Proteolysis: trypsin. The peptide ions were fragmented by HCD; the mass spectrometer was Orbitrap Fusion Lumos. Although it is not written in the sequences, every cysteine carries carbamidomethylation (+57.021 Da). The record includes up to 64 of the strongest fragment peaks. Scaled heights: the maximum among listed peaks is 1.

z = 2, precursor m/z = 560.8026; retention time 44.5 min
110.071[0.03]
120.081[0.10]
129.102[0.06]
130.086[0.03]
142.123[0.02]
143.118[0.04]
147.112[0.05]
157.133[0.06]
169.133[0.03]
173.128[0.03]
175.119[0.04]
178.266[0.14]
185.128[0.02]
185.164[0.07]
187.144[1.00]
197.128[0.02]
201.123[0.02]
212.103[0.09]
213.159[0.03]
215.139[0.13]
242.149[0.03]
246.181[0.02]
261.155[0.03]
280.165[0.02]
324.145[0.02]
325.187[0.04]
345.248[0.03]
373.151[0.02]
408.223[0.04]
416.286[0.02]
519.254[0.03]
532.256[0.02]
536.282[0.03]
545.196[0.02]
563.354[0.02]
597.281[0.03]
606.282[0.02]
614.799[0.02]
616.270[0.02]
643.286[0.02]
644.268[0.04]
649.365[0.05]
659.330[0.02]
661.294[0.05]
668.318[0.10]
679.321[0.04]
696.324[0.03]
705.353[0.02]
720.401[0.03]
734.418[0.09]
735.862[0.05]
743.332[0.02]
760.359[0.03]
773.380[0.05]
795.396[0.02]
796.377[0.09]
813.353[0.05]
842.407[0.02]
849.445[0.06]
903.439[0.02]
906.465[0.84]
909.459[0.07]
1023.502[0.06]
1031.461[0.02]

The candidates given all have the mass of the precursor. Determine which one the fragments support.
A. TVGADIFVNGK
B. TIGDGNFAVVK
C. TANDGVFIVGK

Selected: B, TIGDGNFAVVK.

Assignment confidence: very strong
Peaks accounted for:
a2	187.144
y9	906.465
b2	215.139
immonium F	120.081
y7	734.418
y1-H2O	129.102
y8	849.445
y1	147.112
y3	345.248
y1-NH3	130.086
b2-H2O	197.128
y5	563.354
y2	246.181
y4	416.286